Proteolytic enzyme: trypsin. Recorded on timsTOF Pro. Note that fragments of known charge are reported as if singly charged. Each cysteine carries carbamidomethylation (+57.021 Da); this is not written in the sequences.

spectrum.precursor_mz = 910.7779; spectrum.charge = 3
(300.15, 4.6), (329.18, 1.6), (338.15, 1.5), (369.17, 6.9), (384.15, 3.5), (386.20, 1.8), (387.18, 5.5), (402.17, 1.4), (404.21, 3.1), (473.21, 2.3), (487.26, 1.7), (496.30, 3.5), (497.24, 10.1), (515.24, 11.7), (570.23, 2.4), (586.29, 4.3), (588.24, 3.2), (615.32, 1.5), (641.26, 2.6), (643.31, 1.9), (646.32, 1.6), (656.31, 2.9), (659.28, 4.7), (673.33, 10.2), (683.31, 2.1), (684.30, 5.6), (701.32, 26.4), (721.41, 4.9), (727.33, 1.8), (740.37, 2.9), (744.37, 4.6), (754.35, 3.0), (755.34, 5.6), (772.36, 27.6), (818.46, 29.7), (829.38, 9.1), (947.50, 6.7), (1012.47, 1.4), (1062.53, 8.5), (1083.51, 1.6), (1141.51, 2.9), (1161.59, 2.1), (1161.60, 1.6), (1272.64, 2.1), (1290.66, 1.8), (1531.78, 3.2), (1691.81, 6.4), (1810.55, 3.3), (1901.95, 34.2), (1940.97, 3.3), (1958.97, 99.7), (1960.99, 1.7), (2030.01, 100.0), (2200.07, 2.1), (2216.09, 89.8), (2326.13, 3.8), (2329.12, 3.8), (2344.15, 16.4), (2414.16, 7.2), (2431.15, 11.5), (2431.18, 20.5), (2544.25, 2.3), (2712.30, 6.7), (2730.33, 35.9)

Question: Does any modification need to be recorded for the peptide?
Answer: No, none.

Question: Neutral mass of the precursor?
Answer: 2729.312 Da, from (m/z − 1.00728) × 3.

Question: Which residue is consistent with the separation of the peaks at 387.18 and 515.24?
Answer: The difference is 128.06, which corresponds to glutamine (Q), residue mass 128.06.

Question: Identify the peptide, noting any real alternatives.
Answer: {"ADISQWAGPLCLQEVDEPPQHALR": 0.99}

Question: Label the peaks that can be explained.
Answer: 300.15 -> b(3), 329.18 -> int. ISQ, 369.17 -> b(4)-H2O, 387.18 -> b(4), 496.30 -> y(4), 497.24 -> b(5)-H2O, 515.24 -> b(5), 673.33 -> a(6), 683.31 -> b(6)-H2O, 684.30 -> b(6)-NH3, 701.32 -> b(6), 721.41 -> y(6), 744.37 -> a(7), 754.35 -> b(7)-H2O, 755.34 -> b(7)-NH3, 772.36 -> b(7), 818.46 -> y(7), 829.38 -> b(8), 947.50 -> y(8), 1062.53 -> y(9), 1161.60 -> y(10), 1272.64 -> y(22)(2+), 1531.78 -> y(13), 1691.81 -> y(14), 1901.95 -> y(16), 1940.97 -> y(17)-H2O, 1958.97 -> y(17), 2030.01 -> y(18), 2216.09 -> y(19), 2326.13 -> y(20)-H2O, 2344.15 -> y(20), 2414.16 -> y(21)-NH3, 2431.18 -> y(21), 2544.25 -> y(22), 2730.33 -> p

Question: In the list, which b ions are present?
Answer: b3, b4, b5, b6, b7 and b8.

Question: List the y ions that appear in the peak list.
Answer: y4, y6, y7, y8, y9, y10, y13, y14, y16, y17, y18, y19, y20, y21 and y22.